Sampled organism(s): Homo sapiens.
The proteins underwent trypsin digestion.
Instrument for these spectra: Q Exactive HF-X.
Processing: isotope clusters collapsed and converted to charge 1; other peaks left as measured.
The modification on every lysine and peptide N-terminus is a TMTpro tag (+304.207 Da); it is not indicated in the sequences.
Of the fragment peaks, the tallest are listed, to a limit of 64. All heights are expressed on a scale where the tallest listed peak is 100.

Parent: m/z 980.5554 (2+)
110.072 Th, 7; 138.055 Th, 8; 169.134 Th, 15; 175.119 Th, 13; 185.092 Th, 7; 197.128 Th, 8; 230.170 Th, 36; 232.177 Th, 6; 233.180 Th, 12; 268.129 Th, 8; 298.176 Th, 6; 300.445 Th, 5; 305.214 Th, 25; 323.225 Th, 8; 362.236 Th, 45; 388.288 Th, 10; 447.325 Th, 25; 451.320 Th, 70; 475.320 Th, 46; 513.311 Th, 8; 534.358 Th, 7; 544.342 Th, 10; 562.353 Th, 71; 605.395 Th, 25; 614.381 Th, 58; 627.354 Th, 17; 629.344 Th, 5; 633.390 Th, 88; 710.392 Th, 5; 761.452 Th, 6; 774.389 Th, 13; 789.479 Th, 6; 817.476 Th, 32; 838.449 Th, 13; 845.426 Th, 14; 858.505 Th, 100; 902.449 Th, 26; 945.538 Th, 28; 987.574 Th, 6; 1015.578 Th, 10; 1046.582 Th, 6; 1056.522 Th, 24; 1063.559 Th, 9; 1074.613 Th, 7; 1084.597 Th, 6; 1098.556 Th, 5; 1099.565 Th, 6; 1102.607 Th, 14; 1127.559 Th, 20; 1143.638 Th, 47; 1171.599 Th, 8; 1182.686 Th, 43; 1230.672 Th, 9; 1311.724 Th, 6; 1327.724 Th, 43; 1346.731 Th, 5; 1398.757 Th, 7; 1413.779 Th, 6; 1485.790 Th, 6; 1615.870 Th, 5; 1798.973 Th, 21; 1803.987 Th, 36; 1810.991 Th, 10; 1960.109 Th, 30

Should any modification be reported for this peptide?
No reportable modification.

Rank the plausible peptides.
{"GISAPSPTSPFYK": 0.99}

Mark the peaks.
y4 (858.51); b4 (633.39); b3 (562.35); y1 (451.32); y2 (614.38); y7 (1143.64); b2 (475.32); b1 (362.24); y9 (1327.72); b6 (817.48); precursor (1960.11); y5 (945.54); whole tag (305.21); a2 (447.33); a4 (605.40); b9 (1102.61); b8 (1015.58); b3-H2O (544.34); y8 (1230.67); a3 (534.36); a9 (1074.61); y10 (1398.76); PS internal (185.09); a6 (789.48); b9-H2O (1084.60); y3 (761.45); a8 (987.57); y6 (1046.58); y11 (1485.79); b11 (1346.73)

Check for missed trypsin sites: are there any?
Missed sites: 0.